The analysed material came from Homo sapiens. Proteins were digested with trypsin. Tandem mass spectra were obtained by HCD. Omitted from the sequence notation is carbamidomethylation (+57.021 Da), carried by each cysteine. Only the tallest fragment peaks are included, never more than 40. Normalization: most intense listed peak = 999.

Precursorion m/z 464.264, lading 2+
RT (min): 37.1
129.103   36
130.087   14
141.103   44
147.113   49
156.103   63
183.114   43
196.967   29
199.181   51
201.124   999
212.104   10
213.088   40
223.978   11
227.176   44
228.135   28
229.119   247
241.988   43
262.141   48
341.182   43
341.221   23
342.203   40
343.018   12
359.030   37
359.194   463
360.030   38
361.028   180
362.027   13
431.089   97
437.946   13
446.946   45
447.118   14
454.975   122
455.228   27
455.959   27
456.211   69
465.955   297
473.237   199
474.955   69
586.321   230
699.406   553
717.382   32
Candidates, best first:
1) DILLNPDK [0.99]
Chemical formula: C41H70N10O14
Protein: ETS homologous factor (EHF, Q9NZC4)
Organism: Homo sapiens
Order taken from the database: D1-I2
Fragment ions: {"y1-H2O": 129.103, "y1-NH3": 130.087, "y1": 147.113, "int IL-CO": 199.181, "a2": 201.124, "int NP": 212.104, "int PD": 213.088, "int IL": 227.176, "int LN": 228.135, "b2": 229.119, "y2": 262.141, "y3-H2O": 341.182, "int LLN": 341.221, "b3": 342.203, "y3": 359.194, "y4-H2O": 455.228, "y4-NH3": 456.211, "y4": 473.237, "y5": 586.321, "y6": 699.406}